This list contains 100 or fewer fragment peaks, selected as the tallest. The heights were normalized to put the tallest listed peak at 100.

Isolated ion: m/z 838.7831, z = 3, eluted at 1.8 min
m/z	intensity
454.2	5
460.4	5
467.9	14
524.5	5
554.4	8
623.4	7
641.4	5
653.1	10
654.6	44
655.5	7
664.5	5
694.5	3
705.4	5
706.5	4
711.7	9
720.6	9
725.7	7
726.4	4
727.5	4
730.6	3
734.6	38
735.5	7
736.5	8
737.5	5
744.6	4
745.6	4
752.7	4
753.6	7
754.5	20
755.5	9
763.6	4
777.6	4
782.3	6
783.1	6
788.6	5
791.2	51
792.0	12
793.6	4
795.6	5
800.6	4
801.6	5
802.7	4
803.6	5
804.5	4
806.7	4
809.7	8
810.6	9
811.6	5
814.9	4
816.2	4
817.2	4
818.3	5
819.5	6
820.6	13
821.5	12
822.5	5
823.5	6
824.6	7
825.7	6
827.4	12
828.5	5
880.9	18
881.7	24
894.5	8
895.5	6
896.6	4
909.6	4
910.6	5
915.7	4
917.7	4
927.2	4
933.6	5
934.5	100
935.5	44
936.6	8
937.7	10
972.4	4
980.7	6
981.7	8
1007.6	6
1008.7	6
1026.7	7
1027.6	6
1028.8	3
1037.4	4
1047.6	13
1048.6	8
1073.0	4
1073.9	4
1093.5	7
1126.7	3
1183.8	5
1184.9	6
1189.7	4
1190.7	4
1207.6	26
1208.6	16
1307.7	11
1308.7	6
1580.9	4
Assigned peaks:
y4 460.4
y8^2 467.9
b6 554.4
b7 641.4
b13^2 653.1
y11^2 654.6
y6-NH3 705.4
y12^2 711.7
b14^2 734.6
b8-H2O 736.5
b8 754.5
b8 13C 755.5
b15^2 791.2
y7-H2O 819.5
y15^2 880.9
y8 934.5
y8 13C 935.5
y16^2 937.7
y9 1047.6
y9 13C 1048.6
b12-H2O 1189.7
b12 1207.6
b12 13C 1208.6
y11 1307.7
y11 13C 1308.7
b15 1580.9
Plausible peptides:
  AANIALSLPELNPYIPDDFSLIK | 60%
  AQGIALSLPELNPYIPDDFTLVK | 30%
Precursor neutral mass: 2513.327 Da

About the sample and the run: Digestion enzyme: trypsin. The mass spectrometer used for acquisition was LTQ Orbitrap Velos. Expect fragment mass errors of up to 0.5 m/z.